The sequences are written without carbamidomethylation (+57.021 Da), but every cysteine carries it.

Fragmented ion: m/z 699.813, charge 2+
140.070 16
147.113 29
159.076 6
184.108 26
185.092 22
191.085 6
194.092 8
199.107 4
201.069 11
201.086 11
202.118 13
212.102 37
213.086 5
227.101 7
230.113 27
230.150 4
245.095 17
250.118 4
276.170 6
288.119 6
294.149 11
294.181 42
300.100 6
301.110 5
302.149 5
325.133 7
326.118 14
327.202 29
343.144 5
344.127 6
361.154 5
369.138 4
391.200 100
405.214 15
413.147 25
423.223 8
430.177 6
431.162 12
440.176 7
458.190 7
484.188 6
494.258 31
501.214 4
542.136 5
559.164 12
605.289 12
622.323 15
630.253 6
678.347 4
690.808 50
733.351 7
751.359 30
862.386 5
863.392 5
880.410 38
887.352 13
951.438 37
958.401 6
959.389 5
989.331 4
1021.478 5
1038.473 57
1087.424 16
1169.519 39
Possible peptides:
1) QTMSAEEQAEFK - 99%
Mods: none
Molecular formula: C58H91N15O23S
Source protein: Methylcrotonoyl-CoA carboxylase (B9G79_01620, A0A1Z3N4F4)
Position in protein: 467-478
Taxon: Bdellovibrio bacteriovorus
Observed mass: 1397.611 Da
Stretches of unproven order: Q1-T2
Fragment annotation: 147.113 (y1+), 159.076 (int(SA)), 201.086 (int(AE)), 202.118 (a2+), 212.102 (b2-H2O+), 213.086 (b2-NH3+), 230.113 (b2+), 276.170 (y2-H2O+), 288.119 (int(SAE)), 294.181 (y2+), 343.144 (b3-H2O+), 344.127 (b3-NH3+), 361.154 (b3+), 405.214 (y3-H2O+), 423.223 (y3+), 430.177 (b4-H2O+), 431.162 (b4-NH3+), 458.190 (int(AEEQ)), 494.258 (y4+), 501.214 (b5-H2O+), 605.289 (y5-NH3+), 622.323 (y5+), 630.253 (b6-H2O+), 690.808 (precursor-H2O++), 733.351 (y6-H2O+), 751.359 (y6+), 862.386 (y7-H2O+), 863.392 (y7-H2O+ isotope), 880.410 (y7+), 887.352 (b8-H2O+), 951.438 (y8+), 958.401 (b9-H2O+), 959.389 (b9-NH3+), 1038.473 (y9+), 1087.424 (b10-H2O+), 1169.519 (y10+)

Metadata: The sample: organism: Bdellovibrio bacteriovorus; material: cells; extract: whole cell extract; method: Q Exactive, HCD, 120 min gradient. Digest: trypsin. The technique used to fragment the peptides was HCD.